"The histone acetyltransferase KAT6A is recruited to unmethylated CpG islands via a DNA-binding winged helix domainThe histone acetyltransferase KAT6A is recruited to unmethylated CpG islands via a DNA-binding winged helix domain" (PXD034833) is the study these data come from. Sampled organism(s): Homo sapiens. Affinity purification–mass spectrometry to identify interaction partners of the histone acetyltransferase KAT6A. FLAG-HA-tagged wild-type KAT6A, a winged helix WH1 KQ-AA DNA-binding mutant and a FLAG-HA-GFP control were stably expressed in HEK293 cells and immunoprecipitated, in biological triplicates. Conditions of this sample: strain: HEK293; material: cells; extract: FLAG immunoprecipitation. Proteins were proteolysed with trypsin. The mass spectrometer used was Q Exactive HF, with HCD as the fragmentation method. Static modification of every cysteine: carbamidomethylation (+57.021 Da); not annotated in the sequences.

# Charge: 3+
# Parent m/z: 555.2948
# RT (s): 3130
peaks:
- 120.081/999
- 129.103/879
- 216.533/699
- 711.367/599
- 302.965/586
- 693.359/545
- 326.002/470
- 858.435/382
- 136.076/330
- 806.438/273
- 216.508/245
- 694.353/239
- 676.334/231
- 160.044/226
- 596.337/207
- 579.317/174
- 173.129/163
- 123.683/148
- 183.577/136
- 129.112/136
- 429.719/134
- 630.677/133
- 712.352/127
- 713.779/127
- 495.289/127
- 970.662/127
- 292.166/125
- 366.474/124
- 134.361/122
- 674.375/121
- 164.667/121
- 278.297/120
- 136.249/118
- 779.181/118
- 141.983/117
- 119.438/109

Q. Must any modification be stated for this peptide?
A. No, none to report.

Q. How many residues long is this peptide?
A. 14 amino acid residues.

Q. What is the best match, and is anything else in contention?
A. KYSSLNLFDTYKGK
Confidence: 99%

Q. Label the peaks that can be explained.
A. y4 = 495.289, y5 = 596.337, y6 = 711.367, y7 = 858.435, y7^2 = 429.719, b2 = 292.166, b5 = 579.317, b6 = 693.359, b7 = 806.438, y1-H2O = 129.103, y6-NH3 = 694.353, b6-NH3 = 676.334, Imm-F = 120.081, Imm-Y = 136.076

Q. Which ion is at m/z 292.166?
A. m/z 292.166 = b2; the first 2 residues (KY), charge 1+.